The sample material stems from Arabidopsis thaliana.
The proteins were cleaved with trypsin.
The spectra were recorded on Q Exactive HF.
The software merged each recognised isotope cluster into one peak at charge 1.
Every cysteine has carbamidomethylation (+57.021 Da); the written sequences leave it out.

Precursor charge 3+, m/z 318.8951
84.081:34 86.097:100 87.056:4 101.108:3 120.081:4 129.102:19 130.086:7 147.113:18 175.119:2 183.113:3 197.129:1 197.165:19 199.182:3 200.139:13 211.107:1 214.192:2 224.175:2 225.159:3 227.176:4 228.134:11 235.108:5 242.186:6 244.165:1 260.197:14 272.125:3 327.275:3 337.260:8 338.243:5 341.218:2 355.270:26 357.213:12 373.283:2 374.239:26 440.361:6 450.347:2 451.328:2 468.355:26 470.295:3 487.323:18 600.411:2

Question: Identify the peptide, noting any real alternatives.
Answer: KLLLLNLK
Probability: 99%
Other candidates: none

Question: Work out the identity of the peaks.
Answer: immonium K-NH3 at 84.081, immonium L/I at 86.097, immonium N at 87.056, a1 at 101.108, y1-H2O at 129.102, y1-NH3 at 130.086, y1 at 147.113, int LL-CO at 199.182, int LN-CO at 200.139, a2 at 214.192, b2-H2O at 224.175, b2-NH3 at 225.159, int LL at 227.176, int LN at 228.134, b2 at 242.186, y4^2 at 244.165, y2 at 260.197, a3 at 327.275, b3-H2O at 337.260, b3-NH3 at 338.243, int LLN at 341.218, b3 at 355.270, y3-NH3 at 357.213, y3 at 374.239, a4 at 440.361, b4-H2O at 450.347, b4-NH3 at 451.328, b4 at 468.355, y4-NH3 at 470.295, y4 at 487.323, y5 at 600.411

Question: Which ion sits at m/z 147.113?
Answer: The m/z 147.113 peak is y1, meaning the last residue (K), charge 1+.

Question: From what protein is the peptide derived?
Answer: Histone H1.1 (At1g06760, P26568), residues 104 to 111; number of other genes with the same peptide: 2.